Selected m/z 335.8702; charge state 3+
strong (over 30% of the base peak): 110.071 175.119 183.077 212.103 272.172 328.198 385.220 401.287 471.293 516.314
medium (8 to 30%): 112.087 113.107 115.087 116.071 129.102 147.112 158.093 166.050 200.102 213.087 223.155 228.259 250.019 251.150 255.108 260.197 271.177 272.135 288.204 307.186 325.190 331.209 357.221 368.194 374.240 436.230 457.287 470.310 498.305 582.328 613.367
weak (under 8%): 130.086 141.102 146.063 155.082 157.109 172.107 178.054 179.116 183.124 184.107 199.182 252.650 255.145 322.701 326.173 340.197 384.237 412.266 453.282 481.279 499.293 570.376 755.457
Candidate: HLGQIK[+57.0215]PR
Posterior probability: 90%
Molecular formula: C44H76N16O11
Calculated monoisotopic mass: 1004.5879 Da
Precursor mass error: +0.8 ppm
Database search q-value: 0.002
Fragment annotation: 175.119 -> y1, 272.172 -> y2, 457.287 -> y3, 570.376 -> y4, 755.457 -> y6, 251.150 -> b2, 436.230 -> b4, 157.109 -> y1-H2O, 158.093 -> y1-NH3, 255.145 -> y2-NH3, 223.155 -> a2, 110.071 -> Imm-H, 112.087 -> Imm-R-NH3

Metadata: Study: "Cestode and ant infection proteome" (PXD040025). organism=Temnothorax nylanderi. The study asks how the cestode Anomotaenia brevis changes its ant intermediate host Temnothorax nylanderi, which lives longer and changes behaviour and colour when infected. Haemolymph proteomes of infected ants and uninfected ants were compared to find parasite-secreted proteins and shifts in host proteins. Digestion enzyme: trypsin. MS instrument: Q Exactive HF | fragmentation: HCD.